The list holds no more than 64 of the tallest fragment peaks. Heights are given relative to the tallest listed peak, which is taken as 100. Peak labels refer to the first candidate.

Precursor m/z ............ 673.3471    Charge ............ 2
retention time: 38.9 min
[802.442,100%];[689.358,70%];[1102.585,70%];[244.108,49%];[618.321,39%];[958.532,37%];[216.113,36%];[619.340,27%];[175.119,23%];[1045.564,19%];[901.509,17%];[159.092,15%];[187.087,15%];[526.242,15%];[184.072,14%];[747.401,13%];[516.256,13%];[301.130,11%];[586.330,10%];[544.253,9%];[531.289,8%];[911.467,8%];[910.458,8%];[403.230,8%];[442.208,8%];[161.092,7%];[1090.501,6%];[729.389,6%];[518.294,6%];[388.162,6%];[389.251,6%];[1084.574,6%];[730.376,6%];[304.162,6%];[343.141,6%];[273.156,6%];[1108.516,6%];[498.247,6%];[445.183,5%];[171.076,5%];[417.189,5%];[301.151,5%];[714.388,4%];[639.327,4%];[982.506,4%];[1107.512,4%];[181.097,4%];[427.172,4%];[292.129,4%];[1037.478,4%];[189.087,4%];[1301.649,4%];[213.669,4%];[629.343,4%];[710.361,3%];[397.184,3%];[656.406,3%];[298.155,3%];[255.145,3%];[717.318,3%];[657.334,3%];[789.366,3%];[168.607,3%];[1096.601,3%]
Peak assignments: 159.092 [Imm-W], 175.119 [y1], 216.113 [a2], 244.108 [b2], 301.130 [b3], 301.151 [int GSGV], 304.162 [y2], 388.162 [b4], 403.230 [y3], 417.189 [a5], 427.172 [b5-H2O], 445.183 [b5], 516.256 [a6], 526.242 [b6-H2O], 531.289 [y4], 544.253 [b6], 618.321 [y5], 629.343 [a7], 639.327 [b7-H2O], 657.334 [b7], 689.358 [y6], 710.361 [b8-H2O], 802.442 [y7], 901.509 [y8], 958.532 [y9], 1045.564 [y10], 1084.574 [y11-H2O], 1102.585 [y11]
Best candidate: GWGSGVLASQVER
Conf.: 0.99
Modifications: none | Formula: C58H92N18O19 | Calculated mass: 1344.6786 Da | Bonds covered: 11 of 12 | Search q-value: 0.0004 | Neutral mass: 1344.680 Da | Stretches of unproven order: G1-W2

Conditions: Conditions of this sample: organism: Botrytis cinerea; strain: B05.10; material: mycelium; genotype: wild type; medium: YEPD; extract: anti-lactyllysine enriched tryptic peptides. The protein sample was treated with trypsin for digestion. Instrument: Q Exactive HF (fragmentation by HCD).